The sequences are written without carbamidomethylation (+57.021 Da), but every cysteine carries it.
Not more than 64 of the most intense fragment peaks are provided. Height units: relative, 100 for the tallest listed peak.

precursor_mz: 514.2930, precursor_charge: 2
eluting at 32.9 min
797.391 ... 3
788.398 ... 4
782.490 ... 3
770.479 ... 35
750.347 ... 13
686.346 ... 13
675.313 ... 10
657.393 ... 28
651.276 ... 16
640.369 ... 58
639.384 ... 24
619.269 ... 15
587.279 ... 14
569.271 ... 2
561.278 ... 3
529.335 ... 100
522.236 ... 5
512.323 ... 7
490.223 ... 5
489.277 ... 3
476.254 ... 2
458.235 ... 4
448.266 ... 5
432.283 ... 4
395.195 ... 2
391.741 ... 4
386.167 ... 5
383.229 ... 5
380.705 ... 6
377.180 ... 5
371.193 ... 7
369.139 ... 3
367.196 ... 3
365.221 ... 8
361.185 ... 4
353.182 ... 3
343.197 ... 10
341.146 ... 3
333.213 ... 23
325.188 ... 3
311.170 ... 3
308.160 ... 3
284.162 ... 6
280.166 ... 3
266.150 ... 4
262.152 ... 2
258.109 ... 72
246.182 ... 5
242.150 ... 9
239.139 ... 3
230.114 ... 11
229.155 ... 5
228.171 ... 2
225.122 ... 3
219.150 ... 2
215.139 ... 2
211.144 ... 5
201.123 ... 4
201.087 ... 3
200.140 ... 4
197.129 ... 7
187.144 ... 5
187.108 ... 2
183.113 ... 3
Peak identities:
mz,ion
529.335,y5
258.109,b3
640.369,y6-NH3
770.479,y7
657.393,y6
639.384,y6-H2O
333.213,y3
230.114,a3
343.197,a4
242.150,int. IQ
371.193,b4
197.129,int. PV
284.162,int. PVS
448.266,y8-H2O^2
229.155,y2-NH3
246.182,y2
383.229,int. PVSV
432.283,y4
266.150,int. PVS-H2O
201.087,int. GE[Methyl]
325.188,int. QPV
353.182,b4-H2O
187.108,int. VS
228.171,y2-H2O
Leading candidate: GGE[Methyl]IQPVSVK
Confidence: 85%
Also possible: another sequence or form, 15%
Mods: methylation on E3
Elemental formula: C45H78N12O15
Calculated monoisotopic mass: 1026.5710 Da
Mass error: +0.5 ppm
Intensity explained: 68%
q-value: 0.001
Residues the ladder does not order: G1-E3, V9-K10

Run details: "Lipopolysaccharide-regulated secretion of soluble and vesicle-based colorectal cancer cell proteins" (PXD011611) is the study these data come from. Origin (species): Homo sapiens. The sample: health: colorectal cancer. The digesting enzyme was trypsin. MS2 spectra: HCD, acquired on Q Exactive.